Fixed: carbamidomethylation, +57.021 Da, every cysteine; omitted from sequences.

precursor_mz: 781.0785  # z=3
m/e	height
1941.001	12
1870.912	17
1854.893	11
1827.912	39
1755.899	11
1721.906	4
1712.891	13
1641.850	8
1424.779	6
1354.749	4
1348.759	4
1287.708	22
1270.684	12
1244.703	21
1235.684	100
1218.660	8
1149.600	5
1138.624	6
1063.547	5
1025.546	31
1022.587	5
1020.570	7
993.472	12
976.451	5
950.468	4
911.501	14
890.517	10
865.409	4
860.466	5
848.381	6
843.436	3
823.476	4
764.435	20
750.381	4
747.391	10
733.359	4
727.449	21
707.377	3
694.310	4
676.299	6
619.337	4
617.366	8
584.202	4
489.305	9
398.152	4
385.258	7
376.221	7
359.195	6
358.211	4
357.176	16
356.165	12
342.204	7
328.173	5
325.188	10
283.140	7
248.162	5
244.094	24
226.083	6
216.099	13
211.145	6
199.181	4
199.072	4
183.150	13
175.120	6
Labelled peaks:
internal LP-CO	183.15
internal LP	211.15
a_2	216.10
b_2-H2O	226.08
b_2	244.09
y_2	248.16
internal PLN	325.19
b_3	357.18
y_3-H2O	358.21
y_3-NH3	359.20
y_3	376.22
y_4	489.31
y_5	617.37
b_6-H2O	676.30
b_6	694.31
internal PLNFFQ	747.39
y_6	764.44
b_7-NH3	848.38
b_7	865.41
y_7	911.50
b_8-NH3	976.45
b_8	993.47
y_8	1025.55
y_9	1138.62
y_10-NH3	1218.66
y_10	1235.68
y_11	1348.76
Proposed peptide: NELSSYK(+43.01)QLPLNFFQIQTK (good)
Modified residues: carbamylation on K7
Chemical formula: C107H165N27O32
Explained intensity: 53%
Cleavages seen: 14 of 18
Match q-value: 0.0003
Observed mass: 2340.214 Da
Stretches of unproven order: N1-E2, S4-Y6, T18-K19

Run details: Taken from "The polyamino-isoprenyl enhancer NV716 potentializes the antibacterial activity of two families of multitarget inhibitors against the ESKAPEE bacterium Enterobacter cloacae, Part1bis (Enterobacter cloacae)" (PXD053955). The sample analysed here came from Enterobacter cloacae. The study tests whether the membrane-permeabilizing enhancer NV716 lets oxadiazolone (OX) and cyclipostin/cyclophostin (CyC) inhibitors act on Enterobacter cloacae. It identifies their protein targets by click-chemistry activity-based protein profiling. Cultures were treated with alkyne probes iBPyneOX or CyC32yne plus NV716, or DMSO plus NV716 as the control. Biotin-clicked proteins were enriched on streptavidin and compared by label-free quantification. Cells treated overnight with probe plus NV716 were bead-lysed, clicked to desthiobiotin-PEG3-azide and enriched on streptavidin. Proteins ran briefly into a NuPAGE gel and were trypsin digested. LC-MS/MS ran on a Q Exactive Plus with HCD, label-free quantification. Recorded for this sample: strain: ATCC 23355; material: cell lysate; extract: streptavidin enrichment of click-labelled proteins. The digestion used trypsin. Analysis was carried out on Q Exactive Plus. Fragment m/z values are singly charged equivalents where a charge could be assigned, and as recorded otherwise.